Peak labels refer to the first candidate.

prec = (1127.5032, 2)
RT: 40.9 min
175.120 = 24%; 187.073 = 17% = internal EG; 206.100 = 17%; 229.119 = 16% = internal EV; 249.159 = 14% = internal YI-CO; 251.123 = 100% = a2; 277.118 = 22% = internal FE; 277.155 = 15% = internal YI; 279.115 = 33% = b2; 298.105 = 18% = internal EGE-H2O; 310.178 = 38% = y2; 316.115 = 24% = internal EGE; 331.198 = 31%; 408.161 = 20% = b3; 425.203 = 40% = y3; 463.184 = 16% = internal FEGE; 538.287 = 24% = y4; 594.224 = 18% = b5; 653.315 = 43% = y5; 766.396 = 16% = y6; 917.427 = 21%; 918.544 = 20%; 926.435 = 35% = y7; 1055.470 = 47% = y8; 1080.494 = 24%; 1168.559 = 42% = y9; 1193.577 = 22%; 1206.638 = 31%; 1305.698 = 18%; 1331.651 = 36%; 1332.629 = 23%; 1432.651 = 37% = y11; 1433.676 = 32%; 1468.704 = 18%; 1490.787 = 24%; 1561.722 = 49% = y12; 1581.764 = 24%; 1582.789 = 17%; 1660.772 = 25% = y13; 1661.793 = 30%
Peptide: MFEGEVETYIEC(cam)LDIDYK (confident, 99%)
Mods: carbamidomethylation on C12
Formula: C100H148N20O35S2
Mass error: +2.7 ppm
Share of listed intensity explained: 63%
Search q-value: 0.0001
Residues the ladder does not order: M1-F2, G4-E5, T8-Y9, Y17-K18
Likely co-fragmented peptide: NEDNSIIQFLYGEDGIDPSK [z=2] - y3 331.198, y9 917.427, y11 1193.577, y13 1468.704

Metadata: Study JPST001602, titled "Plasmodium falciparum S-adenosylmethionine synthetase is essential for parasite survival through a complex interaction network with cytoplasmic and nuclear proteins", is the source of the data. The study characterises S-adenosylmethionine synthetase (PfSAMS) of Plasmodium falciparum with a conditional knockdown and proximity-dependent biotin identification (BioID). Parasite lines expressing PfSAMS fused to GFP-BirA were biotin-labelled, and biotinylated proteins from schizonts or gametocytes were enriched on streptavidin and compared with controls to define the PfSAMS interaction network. Recorded for this sample: organism: Plasmodium falciparum; strain: NF54; extract: streptavidin pull-down of biotinylated proteins; method: nanoLC-MS/MS Orbitrap Exploris 480 DDA positive mode. The peptides come from proteins digested with trypsin. How were the ions fragmented? By HCD.